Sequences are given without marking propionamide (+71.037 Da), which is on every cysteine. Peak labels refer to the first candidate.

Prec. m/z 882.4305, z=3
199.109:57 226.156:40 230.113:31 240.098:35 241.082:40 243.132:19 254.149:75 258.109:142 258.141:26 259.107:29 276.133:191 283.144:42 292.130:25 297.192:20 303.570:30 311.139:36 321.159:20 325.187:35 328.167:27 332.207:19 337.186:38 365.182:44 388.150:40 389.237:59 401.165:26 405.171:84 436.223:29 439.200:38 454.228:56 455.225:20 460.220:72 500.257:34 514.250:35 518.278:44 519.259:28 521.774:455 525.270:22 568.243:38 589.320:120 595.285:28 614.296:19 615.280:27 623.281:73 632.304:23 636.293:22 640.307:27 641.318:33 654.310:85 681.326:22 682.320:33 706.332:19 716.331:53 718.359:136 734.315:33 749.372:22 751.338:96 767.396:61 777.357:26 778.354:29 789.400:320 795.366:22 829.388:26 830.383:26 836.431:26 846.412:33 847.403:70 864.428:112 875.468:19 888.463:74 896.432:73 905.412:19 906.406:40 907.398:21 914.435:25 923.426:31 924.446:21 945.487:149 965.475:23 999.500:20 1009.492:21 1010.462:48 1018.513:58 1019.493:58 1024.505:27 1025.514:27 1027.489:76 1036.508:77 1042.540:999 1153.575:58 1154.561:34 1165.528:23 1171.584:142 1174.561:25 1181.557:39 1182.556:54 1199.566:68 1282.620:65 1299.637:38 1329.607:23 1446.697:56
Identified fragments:
ion	m/z
y3+	389.237
y4+	518.278
y5+	589.320
y6+	718.359
y7+	789.400
y8+	888.463
y9+	945.487
y10+	1042.540
y10++	521.774
y11+	1171.584
y12+	1299.637
y13+	1446.697
b6+	632.304
b7+	795.366
b8+	923.426
b9+	1036.508
b10+	1199.566
y2-H2O+	258.141
y8-NH3++	436.223
y10-NH3+	1025.514
y11-H2O+	1153.575
y11-NH3+	1154.561
y12-NH3+	1282.620
y12-H2O++	641.318
b5-H2O+	500.257
b6-H2O+	614.296
b6-NH3+	615.280
b7-H2O+	777.357
b8-H2O+	905.412
b8-NH3+	906.406
b9-H2O+	1018.513
b9-NH3+	1019.493
b10-H2O+	1181.557
b10-NH3+	1182.556
b11-NH3+	1329.607
internal-TP	199.109
internal-QE-CO	230.113
internal-QE-H2O	240.098
internal-EL	243.132
internal-PGV	254.149
internal-QE	258.109
internal-FQ	276.133
internal-YF-CO	283.144
internal-YQ	292.130
internal-YF	311.139
internal-PGVA	325.187
internal-AEAE	401.165
internal-YFQ	439.200
internal-PGVAE	454.228
internal-PTFN	460.220
internal-NYQL	519.259
internal-YFQE	568.243
internal-PTFNY	623.281
internal-PTFNYQ	751.338
Rank 1: ATPTFNYQLYFQEPGVAEAELEK
Certainty: secure, 99%
Modified residues: none; Calculated mass: 2644.2697 Da; Error: -0.0 ppm; Bond coverage: 15 of 22; Taxon: Bos taurus; Measured neutral mass: 2644.270 Da; Order not fixed by the main ion series: A1-N6, L21-K23

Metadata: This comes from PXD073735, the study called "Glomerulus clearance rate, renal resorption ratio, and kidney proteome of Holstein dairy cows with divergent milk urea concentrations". The analysed material came from Bos taurus. Conditions of this sample: strain: German Holstein; material: kidney cortex and medulla; medium: total mixed ration, 15% crude protein. The proteins underwent trypsin digestion. The instrument in this experiment was Q Exactive HF.